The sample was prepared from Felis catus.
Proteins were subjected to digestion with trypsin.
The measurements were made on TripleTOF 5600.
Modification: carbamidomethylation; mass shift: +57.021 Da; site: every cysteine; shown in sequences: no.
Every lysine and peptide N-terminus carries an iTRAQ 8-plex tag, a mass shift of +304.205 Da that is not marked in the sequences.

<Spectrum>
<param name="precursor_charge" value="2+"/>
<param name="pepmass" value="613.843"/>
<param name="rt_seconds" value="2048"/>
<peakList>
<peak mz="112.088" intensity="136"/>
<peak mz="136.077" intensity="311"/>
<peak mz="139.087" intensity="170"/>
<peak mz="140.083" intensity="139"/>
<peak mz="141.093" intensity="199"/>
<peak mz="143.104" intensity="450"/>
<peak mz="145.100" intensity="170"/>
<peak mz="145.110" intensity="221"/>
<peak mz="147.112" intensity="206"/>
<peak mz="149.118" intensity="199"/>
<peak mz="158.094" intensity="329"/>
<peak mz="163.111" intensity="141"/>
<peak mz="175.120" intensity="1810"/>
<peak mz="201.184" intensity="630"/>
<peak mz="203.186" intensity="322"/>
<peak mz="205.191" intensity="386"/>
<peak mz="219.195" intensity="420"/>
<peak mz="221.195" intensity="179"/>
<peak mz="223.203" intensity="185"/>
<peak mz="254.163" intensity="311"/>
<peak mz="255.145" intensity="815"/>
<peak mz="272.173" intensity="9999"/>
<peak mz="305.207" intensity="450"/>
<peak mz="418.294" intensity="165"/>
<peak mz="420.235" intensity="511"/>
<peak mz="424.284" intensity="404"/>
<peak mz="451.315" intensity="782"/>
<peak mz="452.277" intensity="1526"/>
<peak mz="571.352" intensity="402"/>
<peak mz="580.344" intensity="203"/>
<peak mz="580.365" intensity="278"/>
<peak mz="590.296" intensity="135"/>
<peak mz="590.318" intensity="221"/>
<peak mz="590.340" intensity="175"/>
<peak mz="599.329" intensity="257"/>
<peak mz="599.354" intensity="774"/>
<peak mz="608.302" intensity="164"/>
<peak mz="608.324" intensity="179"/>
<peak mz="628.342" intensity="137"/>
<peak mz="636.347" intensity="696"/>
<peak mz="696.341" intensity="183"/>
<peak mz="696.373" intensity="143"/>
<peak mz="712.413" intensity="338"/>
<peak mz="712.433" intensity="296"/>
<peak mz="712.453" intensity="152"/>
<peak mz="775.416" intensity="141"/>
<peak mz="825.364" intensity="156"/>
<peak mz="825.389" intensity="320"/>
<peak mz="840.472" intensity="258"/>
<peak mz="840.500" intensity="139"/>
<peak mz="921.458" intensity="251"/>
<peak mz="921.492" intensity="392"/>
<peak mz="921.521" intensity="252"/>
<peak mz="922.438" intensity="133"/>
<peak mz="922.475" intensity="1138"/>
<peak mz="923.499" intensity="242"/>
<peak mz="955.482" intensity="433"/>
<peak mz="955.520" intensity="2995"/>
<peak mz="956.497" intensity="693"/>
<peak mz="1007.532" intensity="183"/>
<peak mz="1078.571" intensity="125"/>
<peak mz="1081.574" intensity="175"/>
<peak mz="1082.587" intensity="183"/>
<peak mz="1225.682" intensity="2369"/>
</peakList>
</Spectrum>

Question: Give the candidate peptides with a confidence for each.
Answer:
1) FFLQDPR - 0.99

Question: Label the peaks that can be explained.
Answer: 112.088 = Imm-R-NH3 | 158.094 = y1-NH3 | 175.120 = y1 | 254.163 = y2-H2O | 255.145 = y2-NH3 | 272.173 = y2 | 424.284 = a1 | 452.277 = b1 | 571.352 = a2 | 599.354 = b2 | 628.342 = y5 | 712.433 = b3 | 775.416 = y6 | 840.500 = b4 | 955.520 = b5

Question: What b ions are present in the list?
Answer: b1, b2, b3, b4 and b5.

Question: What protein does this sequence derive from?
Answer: Extended synaptotagmin 1 (ESYT1, A0ABI7ZPZ3), residues 531 to 537.